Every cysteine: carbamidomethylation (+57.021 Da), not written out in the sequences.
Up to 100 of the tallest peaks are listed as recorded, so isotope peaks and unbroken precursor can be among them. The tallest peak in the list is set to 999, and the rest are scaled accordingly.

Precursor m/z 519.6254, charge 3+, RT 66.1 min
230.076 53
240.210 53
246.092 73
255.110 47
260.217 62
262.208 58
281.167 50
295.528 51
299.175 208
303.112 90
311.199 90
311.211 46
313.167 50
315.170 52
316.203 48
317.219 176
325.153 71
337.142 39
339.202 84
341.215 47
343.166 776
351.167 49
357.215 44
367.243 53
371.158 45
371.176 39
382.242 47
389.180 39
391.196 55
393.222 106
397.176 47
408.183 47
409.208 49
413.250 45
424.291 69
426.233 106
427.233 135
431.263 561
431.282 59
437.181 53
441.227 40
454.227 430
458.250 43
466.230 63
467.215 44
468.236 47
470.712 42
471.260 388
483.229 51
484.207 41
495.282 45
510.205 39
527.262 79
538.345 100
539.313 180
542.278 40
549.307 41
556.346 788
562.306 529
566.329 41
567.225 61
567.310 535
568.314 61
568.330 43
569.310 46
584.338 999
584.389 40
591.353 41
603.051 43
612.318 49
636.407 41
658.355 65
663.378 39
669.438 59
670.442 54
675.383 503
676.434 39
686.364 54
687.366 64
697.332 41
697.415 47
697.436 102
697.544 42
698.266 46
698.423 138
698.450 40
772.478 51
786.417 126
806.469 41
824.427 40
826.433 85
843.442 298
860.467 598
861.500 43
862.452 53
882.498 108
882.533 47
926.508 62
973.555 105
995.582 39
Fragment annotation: {"230.076": "internal-DN", "246.092": "internal-MN", "303.112": "internal-MNG", "317.219": "y_3", "339.202": "b_3-H2O", "357.215": "b_3", "413.250": "y_4-H2O", "431.263": "y_4", "454.227": "b_4-NH3", "471.260": "b_4", "556.346": "a_5", "562.306": "y_5", "566.329": "b_5-H2O", "567.310": "b_5-NH3", "568.314": "b_5-NH3 M+1", "584.338": "b_5", "612.318": "b_11-NH3 2+", "658.355": "y_12 2+", "675.383": "y_6", "697.415": "b_6", "786.417": "y_7-NH3", "843.442": "y_8-NH3", "860.467": "y_8", "882.498": "b_8", "973.555": "y_9", "995.582": "b_9"}
Potential peptides:
* KIDNIIGQLMNGLK - strong
Mods: none; Theoretical neutral mass: 1555.8756 Da; Cleavages seen: 9 of 13; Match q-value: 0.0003; Neutral mass: 1555.854 Da; Order not fixed by the main ion series: K1-I2, G7-Q8, G12-K14

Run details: Conditions of this sample: extract: PBS wash with protease inhibitors. Digestion of the proteins employed trypsin. The instrument in this experiment was timsTOF Pro.